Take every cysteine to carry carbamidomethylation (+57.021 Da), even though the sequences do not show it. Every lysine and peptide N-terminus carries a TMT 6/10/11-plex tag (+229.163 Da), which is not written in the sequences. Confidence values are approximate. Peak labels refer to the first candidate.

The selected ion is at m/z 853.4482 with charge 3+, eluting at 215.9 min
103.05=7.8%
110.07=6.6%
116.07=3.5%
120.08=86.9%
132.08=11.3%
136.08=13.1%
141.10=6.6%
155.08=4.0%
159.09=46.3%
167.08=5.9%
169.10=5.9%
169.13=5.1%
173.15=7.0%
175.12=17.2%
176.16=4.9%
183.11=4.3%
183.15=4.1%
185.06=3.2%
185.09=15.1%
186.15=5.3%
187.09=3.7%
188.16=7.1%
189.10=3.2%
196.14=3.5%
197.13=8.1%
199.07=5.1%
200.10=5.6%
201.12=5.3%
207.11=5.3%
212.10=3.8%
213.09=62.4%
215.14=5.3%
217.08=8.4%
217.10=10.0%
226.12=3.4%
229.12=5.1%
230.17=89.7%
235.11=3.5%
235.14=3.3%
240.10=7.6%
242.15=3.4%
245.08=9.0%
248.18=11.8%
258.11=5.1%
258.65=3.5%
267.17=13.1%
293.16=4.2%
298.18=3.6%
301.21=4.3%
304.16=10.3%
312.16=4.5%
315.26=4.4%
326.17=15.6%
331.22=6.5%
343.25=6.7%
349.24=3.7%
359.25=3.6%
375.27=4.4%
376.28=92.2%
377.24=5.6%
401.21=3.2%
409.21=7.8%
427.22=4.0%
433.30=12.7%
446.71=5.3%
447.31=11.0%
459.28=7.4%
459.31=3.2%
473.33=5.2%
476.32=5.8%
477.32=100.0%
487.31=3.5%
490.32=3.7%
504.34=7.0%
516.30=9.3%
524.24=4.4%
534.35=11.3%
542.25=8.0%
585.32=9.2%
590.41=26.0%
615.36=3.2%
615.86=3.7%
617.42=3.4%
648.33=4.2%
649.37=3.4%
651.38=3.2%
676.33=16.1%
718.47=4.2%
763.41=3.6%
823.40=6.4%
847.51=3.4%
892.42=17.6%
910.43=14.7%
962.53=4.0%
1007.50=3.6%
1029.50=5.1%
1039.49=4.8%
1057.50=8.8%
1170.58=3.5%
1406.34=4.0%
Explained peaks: 376.28: y1 | 477.32: y2 | 590.41: y3 | 718.47: y4 | 847.51: y5 | 962.53: y6 | 331.22: b1 | 459.28: b2 | 516.30: b3 | 676.33: b4 | 823.40: b5 | 910.43: b6 | 1057.50: b7 | 1170.58: b8 | 359.25: y1-NH3 | 459.31: y2-H2O | 892.42: b6-H2O | 1039.49: b7-H2O | 648.33: a4 | 1029.50: a7 | 326.17: int. LPD | 427.22: int. PDLT | 542.25: int. PDLTD | 120.08: Imm-F | 230.17: cleaved tag
Interpretation: TQGCFSFLPDLTDEQITK - 99%
Mods: only the fixed ones | Chemical formula: C108[13C]8H182N24[15N]2O36S | Calculated mass: 2557.3140 Da | Error: +3.4 ppm | Precursor neutral mass: 2557.323 Da | Peptide ends: one end was not made by the enzyme | Order not fixed by the main ion series: P9-T12

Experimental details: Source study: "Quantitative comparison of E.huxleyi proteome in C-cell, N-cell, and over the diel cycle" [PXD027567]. The sample was taken from Emiliania huxleyi. The digestion used trypsin. Spectra were acquired by HCD fragmentation; the instrument was Q Exactive HF.